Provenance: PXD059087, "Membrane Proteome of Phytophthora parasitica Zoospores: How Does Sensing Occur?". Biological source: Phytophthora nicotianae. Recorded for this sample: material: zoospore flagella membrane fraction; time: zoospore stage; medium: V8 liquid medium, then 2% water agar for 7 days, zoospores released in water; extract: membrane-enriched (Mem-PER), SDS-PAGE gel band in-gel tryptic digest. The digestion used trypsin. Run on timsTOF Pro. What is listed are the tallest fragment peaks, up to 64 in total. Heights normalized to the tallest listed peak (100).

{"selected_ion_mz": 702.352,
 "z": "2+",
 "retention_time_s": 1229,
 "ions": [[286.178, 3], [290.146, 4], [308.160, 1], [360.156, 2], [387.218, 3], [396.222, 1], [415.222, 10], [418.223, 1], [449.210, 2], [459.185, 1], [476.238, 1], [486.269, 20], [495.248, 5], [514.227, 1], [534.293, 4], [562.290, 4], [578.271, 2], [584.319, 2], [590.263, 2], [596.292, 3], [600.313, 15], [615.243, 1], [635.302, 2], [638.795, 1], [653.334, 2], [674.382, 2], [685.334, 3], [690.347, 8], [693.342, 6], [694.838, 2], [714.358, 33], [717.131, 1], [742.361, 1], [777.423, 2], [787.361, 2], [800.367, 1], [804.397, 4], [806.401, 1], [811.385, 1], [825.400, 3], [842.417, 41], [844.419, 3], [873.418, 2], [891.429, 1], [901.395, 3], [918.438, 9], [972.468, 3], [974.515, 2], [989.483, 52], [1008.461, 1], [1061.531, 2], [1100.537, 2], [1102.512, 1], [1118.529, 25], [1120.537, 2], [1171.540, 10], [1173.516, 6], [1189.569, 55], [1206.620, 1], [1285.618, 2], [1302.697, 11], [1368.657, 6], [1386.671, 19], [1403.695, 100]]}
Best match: TLAEFQNNPVDR
ID confidence: confident, 99%
Other contenders: nothing close
Theoretical neutral mass: 1402.6841 Da | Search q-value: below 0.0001 | Stretches of unproven order: T1-L2, P9-V10, D11-R12
Annotated peaks: {"290.15": "y2", "486.27": "y4", "600.31": "y5", "714.36": "y6", "842.42": "y7", "989.48": "y8", "495.25": "y8++", "1118.53": "y9", "1189.57": "y10", "286.18": "b3", "415.22": "b4", "562.29": "b5", "690.35": "b6", "804.40": "b7", "918.44": "b8", "972.47": "y8-NH3", "1285.62": "y11-NH3", "787.36": "b7-NH3", "534.29": "a5", "693.34": "p-H2O++", "1403.70": "p"}